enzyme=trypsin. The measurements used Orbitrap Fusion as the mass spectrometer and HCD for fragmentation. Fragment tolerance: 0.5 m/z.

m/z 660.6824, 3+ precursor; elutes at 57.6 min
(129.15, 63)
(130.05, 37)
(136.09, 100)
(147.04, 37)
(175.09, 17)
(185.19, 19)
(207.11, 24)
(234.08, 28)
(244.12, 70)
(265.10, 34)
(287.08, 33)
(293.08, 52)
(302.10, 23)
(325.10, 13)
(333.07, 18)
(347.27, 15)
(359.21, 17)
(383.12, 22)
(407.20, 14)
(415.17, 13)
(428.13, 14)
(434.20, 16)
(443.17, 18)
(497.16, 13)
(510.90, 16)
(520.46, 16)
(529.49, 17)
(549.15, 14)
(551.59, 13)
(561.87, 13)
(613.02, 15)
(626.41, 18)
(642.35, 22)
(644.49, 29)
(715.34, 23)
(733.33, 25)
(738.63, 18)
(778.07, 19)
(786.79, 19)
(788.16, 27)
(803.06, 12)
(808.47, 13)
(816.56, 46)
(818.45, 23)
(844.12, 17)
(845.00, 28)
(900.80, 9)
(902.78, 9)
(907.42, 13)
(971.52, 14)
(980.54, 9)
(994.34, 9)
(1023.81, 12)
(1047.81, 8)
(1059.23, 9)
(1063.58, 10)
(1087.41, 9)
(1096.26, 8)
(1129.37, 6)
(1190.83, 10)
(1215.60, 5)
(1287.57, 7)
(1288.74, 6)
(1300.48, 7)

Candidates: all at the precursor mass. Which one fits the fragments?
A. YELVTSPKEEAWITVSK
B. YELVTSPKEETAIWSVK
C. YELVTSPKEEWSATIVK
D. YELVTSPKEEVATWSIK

A = YELVTSPKEEAWITVSK. Matched b and y ions: 13 for A, 10 for B, 10 for C and 10 for D.

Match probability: 0.99
Peak assignments: 147.04 is y1, 234.08 is y2, 333.07 is y3, 434.20 is y4, 733.33 is y6, 1287.57 is y11, 644.49 is y11++, 738.63 is y13++, 788.16 is y14++, 293.08 is b2, 129.15 is y1-H2O, 715.34 is y6-H2O, 265.10 is a2, 136.09 is imm(Y), 1288.74 is y11 isotope